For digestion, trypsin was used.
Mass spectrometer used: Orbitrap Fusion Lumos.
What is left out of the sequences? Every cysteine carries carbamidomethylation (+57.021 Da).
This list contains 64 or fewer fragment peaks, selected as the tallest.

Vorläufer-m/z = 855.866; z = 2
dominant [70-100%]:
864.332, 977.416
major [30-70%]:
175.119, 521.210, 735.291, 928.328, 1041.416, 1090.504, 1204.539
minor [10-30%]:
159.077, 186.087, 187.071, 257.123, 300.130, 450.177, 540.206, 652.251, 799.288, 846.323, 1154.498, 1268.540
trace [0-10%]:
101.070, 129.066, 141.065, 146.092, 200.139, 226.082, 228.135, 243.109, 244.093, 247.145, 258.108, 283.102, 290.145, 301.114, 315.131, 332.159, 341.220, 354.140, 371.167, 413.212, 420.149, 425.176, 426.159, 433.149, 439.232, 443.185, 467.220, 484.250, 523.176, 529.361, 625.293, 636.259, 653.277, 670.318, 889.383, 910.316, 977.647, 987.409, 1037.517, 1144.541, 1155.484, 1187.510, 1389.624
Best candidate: GEAGQNLLEM[+15.9949]MACDR, probability 98%
Modifications: oxidation on M10 | Theoretical neutral mass: 1709.7171 Da | Backbone bonds with an ion: 13 of 14 | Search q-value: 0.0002 | Precursor neutral mass: 1709.717 Da | Order not fixed by the main ion series: G1-E2
Peak labels:
101.070	Imm-Q
129.066	int. AG
159.077	a2
175.119	y1
186.087	int. GQ
187.071	b2
200.139	int. NL-CO
228.135	int. NL
243.109	int. QN
257.123	int. AGQ
258.108	b3
290.145	y2
300.130	int. GQN
315.131	b4
341.220	int. NLL
371.167	int. AGQN
413.212	int. GQNL
425.176	b5-H2O
426.159	b5-NH3
433.149	y3-NH3
443.185	b5
450.177	y3
521.210	y4
540.206	b6-NH3
652.251	y5
670.318	b7
735.291	y6-CH4SO
799.288	y6
864.332	y7-CH4SO
910.316	y7-H2O
928.328	y7
977.416	y8-CH4SO
1041.416	y8
1090.504	y9-CH4SO
1154.498	y9
1204.539	y10-CH4SO
1268.540	y10
1389.624	y12-CH4SO